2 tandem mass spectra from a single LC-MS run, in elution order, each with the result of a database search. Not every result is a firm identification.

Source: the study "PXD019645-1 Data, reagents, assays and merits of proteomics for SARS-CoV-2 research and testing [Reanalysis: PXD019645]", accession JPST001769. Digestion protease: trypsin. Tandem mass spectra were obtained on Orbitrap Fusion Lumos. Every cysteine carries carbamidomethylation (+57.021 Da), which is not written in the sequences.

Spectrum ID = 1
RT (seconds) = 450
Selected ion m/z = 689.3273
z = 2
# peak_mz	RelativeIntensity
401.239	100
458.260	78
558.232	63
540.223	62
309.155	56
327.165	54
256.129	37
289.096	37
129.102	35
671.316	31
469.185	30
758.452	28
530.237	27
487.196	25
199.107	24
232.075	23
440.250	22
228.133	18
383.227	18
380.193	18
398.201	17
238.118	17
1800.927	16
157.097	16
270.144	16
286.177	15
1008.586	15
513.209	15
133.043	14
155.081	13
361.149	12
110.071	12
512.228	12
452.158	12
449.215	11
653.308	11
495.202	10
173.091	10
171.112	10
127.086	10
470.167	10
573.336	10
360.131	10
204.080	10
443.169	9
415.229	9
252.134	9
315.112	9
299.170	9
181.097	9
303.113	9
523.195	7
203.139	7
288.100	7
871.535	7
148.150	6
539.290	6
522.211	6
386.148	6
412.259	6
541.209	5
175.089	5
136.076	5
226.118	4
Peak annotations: none made
Candidates, best first: unassigned

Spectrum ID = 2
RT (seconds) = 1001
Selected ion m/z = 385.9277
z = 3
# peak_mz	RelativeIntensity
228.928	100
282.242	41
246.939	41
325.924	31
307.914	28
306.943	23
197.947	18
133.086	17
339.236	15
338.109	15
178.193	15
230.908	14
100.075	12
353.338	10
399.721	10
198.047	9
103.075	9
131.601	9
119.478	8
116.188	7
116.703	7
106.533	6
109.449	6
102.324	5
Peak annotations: none made
Candidates, best first: no confident match